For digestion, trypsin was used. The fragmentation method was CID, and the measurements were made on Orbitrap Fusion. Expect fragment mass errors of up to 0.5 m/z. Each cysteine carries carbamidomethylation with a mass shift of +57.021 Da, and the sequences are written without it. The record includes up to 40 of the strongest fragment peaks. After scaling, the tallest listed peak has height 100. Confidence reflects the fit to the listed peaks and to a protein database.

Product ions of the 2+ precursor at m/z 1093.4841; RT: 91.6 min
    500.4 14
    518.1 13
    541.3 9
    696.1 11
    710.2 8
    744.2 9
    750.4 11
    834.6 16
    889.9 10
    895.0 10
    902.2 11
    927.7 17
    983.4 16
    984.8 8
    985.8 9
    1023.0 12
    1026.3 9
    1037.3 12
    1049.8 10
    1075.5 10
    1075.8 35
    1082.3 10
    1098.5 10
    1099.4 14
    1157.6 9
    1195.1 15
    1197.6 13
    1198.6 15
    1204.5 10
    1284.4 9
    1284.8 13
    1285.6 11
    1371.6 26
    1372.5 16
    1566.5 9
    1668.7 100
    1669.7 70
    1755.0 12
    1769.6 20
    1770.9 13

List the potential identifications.
TPMSTPEASSVDSWYDSGIR - 0.99

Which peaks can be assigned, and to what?
500.4: b5-H2O+, 518.1: b5+, 710.2: y6+, 744.2: b7+, 902.2: b9+, 983.4: y8+, 1098.5: y9+, 1197.6: y10+, 1284.8: y11+, 1285.6: y11+ iso1, 1371.6: y12+, 1372.5: y12+ iso1, 1668.7: y15+, 1669.7: y15+ iso1, 1769.6: y16+